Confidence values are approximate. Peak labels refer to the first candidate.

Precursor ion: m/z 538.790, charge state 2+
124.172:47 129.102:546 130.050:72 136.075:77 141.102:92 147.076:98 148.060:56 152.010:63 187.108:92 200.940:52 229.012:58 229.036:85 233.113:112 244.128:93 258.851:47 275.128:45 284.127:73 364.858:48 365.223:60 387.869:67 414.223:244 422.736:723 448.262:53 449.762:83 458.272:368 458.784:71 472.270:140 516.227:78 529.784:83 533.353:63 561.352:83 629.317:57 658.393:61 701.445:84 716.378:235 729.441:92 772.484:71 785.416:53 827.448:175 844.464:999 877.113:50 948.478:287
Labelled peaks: 233.11 -> y(2) | 516.23 -> y(5) | 629.32 -> y(6) | 785.42 -> y(7) | 948.48 -> y(8) | 448.26 -> b(3) | 561.35 -> b(4) | 658.39 -> b(5) | 729.44 -> b(6) | 365.22 -> b(6) 2+ | 844.46 -> b(7) | 422.74 -> b(7) 2+ | 472.27 -> b(8) 2+ | 827.45 -> b(7)-NH3 | 414.22 -> b(7)-NH3 2+ | 533.35 -> a(4) | 701.45 -> a(6) | 529.78 -> prec-H2O 2+ | 136.08 -> imm. Y
First choice: KYRIPADVD - 0.99
Mods: none | Theoretical neutral mass: 1075.5662 Da | Matched intensity: 58% | Source protein: Alpha-crystallin B chain (CRYAB, P02511) | Residues: 121-129 | Observed mass: 1075.565 Da | Residues whose order the peaks leave open: none

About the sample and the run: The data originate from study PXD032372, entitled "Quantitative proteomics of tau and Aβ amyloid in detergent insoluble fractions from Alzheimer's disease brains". Derived from Homo sapiens. Recorded for this sample: material: frontal cortex; clinical group: Alzheimer's disease. Digestion of the proteins employed Lys-N. The measurements used Orbitrap Eclipse as the mass spectrometer and HCD for fragmentation.